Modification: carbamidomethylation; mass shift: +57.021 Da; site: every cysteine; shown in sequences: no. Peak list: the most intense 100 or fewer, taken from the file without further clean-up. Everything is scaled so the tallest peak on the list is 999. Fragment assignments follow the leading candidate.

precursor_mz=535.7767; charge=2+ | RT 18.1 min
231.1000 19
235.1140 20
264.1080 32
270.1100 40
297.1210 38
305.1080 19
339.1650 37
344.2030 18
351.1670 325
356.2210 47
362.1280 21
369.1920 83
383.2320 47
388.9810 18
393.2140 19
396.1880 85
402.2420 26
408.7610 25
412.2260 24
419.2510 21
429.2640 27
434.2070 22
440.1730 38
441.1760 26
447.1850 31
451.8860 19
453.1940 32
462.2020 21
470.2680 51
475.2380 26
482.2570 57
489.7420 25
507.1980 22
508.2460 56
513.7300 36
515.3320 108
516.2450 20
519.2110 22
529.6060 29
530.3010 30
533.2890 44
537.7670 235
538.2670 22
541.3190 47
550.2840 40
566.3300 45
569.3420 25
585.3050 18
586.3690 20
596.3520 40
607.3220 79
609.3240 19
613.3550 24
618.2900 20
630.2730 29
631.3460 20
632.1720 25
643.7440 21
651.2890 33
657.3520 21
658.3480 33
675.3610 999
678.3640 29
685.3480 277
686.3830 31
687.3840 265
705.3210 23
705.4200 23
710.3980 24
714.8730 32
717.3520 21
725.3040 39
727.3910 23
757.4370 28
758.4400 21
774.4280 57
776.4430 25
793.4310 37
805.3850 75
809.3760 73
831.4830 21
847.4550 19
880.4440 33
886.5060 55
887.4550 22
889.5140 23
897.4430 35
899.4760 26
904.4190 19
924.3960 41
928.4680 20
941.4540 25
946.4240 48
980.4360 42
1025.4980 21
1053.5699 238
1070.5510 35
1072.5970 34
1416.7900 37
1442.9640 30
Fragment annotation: 402.2420 = y3 +NLR | 515.3320 = y4 +I | 675.3610 = y5 +C | 774.4280 = y6 +V | 297.1210 = b3 +AD[Dehydrated]Q | 396.1880 = b4 +V | 651.2890 = b6-H2O
Peptide call: AD[Dehydrated]QVCINLR [85%]; anything else [15%]
Molecular formula: C44H75N15O14S
Calculated mass: 1069.5339 Da
Precursor mass error: +4.7 ppm
Matched intensity: 25%
Measured neutral mass: 1069.539 Da

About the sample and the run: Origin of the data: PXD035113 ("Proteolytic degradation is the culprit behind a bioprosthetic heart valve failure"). The analysed material came from Homo sapiens. Digestion was done with trypsin. Instrument of acquisition: maXis.